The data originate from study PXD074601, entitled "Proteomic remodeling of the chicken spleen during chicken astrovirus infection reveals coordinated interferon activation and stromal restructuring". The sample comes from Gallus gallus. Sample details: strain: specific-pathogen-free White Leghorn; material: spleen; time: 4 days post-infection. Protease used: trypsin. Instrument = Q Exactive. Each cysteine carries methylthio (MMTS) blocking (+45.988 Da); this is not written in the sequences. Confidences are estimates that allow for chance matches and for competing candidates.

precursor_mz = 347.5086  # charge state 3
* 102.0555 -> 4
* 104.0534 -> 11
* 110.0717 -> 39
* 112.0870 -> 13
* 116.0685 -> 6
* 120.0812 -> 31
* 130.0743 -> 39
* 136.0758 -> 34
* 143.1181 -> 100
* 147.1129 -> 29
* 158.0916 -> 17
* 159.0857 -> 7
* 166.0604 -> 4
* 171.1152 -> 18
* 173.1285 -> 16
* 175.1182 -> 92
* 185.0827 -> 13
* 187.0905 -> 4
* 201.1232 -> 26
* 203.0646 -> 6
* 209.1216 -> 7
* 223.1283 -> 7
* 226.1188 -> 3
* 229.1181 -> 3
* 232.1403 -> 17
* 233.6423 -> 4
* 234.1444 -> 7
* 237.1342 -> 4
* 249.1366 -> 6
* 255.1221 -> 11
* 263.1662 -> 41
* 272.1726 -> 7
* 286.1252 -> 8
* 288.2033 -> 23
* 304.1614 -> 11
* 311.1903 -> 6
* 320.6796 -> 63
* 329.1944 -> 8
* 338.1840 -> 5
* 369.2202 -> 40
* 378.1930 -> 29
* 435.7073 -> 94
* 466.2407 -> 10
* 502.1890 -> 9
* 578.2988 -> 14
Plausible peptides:
1. GLDDDRPPR: near certain
PTMs: none | Chemical formula: C42H69N15O16 | Calculated mass: 1039.5047 Da | Bond coverage: 7 of 8 | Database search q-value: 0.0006 | Source protein: Eukaryotic translation initiation factor 3 subunit A (EIF3A, A0A8V0XE72) | Organism: Gallus gallus | Residues the ladder does not order: G1-L2
Ion assignments: [(175.1182, "y1 +R"), (272.1726, "y2 +P"), (369.2202, "y3 +P"), (263.1662, "y4++ +R"), (320.6796, "y5++ +D"), (378.1930, "y6++ +D"), (435.7073, "y7++ +D"), (171.1152, "b2 +GL"), (158.0916, "y1-NH3"), (143.1181, "a2"), (201.1232, "LD-CO internal"), (229.1181, "LD internal"), (466.2407, "DRPP internal"), (502.1890, "DDDR internal"), (112.0870, "imm(R-NH3)")]